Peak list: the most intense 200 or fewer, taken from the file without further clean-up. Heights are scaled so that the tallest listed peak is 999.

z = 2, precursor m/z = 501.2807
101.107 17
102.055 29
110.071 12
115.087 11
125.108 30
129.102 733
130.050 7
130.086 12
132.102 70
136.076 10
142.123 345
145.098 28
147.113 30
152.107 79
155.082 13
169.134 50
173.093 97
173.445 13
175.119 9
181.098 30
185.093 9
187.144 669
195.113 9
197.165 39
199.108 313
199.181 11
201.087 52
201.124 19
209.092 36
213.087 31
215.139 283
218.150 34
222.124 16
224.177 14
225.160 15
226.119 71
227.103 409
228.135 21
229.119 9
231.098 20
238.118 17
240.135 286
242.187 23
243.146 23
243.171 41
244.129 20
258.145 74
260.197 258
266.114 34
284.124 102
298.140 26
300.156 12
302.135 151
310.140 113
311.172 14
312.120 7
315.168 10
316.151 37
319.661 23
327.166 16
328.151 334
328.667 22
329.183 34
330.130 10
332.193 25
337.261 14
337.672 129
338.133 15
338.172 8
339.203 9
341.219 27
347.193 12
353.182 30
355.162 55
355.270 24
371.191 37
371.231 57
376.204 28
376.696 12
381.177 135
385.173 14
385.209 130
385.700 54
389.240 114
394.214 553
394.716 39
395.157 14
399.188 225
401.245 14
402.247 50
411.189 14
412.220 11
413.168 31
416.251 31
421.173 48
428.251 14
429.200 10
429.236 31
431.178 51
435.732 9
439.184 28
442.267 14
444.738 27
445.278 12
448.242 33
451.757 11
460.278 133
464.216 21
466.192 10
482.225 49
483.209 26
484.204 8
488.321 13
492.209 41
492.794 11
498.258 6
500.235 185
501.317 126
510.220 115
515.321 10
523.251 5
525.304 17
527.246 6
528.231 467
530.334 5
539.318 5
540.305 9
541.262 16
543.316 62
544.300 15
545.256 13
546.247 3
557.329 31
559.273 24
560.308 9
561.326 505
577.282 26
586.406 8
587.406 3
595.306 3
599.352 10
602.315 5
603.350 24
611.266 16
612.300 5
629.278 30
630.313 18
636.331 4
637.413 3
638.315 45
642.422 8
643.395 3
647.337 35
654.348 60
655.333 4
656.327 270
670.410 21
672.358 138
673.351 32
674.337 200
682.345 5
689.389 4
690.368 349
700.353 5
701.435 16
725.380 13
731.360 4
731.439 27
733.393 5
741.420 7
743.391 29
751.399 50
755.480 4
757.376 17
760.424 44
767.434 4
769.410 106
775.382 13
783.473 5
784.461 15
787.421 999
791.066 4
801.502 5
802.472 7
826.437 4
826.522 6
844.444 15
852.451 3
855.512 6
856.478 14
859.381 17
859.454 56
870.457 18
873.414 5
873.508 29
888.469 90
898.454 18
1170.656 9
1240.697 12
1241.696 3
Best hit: ITPETAEKL
Match probability: 0.99
Mods: none
Explained intensity: 63%
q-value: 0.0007
From protein: Cell division control protein 42 homolog (CDC42, P60953)
Taxon: Homo sapiens
Observed mass: 1000.547 Da
Residues whose order the peaks leave open: none
Annotation: y1 (132.102); y2 (260.197); y3 (389.240); y4 (460.278); y5 (561.326); y6 (690.368); y7 (787.421); y7 2+ (394.214); y8 (888.469); y8 2+ (444.738); b2 (215.139); b8 (870.457); b8 2+ (435.732); y2-H2O (242.187); y2-NH3 (243.171); y3-H2O (371.231); y4-H2O (442.267); y5-H2O (543.316); y5-NH3 (544.300); y6-H2O (672.358); y7-H2O (769.410); y7-H2O 2+ (385.209); y7-NH3 2+ (385.700); b6-H2O (595.306); b8-H2O (852.451); a2 (187.144); internal TA-CO (145.098); internal TA-H2O (155.082); internal TA (173.093); internal TP-H2O (181.098); internal TP (199.108); internal AE (201.087); internal PE-H2O (209.092); internal ET-H2O (213.087); internal PE (227.103); internal ET (231.098); internal EK-H2O (240.135); internal EK (258.145); internal ETA-H2O (284.124); internal ETA (302.135); internal TPE-H2O (310.140); internal AEK-H2O (311.172); internal TPE (328.151); internal AEK (329.183); internal PETA (399.188); internal TPET (429.200); internal ETAE (431.178); internal PETAE (528.231); internal PETAEK (656.327); imm K (101.107); imm E (102.055); y7 2+ isotope (394.716)

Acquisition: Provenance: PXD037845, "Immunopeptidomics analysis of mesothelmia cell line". Species: Homo sapiens. There was no protease digestion in this experiment. Instrument for these spectra: Orbitrap Fusion.